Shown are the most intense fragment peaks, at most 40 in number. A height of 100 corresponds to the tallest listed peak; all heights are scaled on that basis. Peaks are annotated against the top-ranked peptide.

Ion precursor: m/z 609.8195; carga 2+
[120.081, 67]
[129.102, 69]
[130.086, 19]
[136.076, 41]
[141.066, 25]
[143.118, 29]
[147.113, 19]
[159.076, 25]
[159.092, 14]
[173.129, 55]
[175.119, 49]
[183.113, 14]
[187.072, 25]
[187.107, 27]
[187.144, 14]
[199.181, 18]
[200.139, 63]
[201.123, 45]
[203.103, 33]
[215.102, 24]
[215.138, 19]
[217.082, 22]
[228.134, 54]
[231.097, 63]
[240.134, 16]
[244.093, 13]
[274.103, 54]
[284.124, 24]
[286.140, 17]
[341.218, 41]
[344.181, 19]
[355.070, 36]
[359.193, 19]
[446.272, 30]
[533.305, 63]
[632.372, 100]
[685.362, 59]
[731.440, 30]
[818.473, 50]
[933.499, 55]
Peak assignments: a2 159.076, y1 175.119, b2 187.072, b3 286.140, SGTL internal 359.193, y4 446.272, y5 533.305, y6 632.372, y7 731.440, y8 818.473, y9 933.499
Proposed sequence: ADVDSVVSGTLR
Confidence: 0.99
Next best: none close
PTMs: none; Chemical formula: C50H87N15O20; Precursor mass error: -0.6 ppm; Intensity explained: 32%; Measured neutral mass: 1217.624 Da; Order not fixed by the main ion series: A1-D2, G9-L11

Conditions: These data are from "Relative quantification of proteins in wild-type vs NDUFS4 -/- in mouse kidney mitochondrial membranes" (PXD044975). The sample originates from Mus musculus. The sample: material: kidney mitochondrial membranes; genotype: Ndufs4 knockout (-/-); health: Leigh syndrome model; time: age 4-5 weeks. Proteins were cut into peptides with trypsin. Instrument: Q Exactive HF, HCD.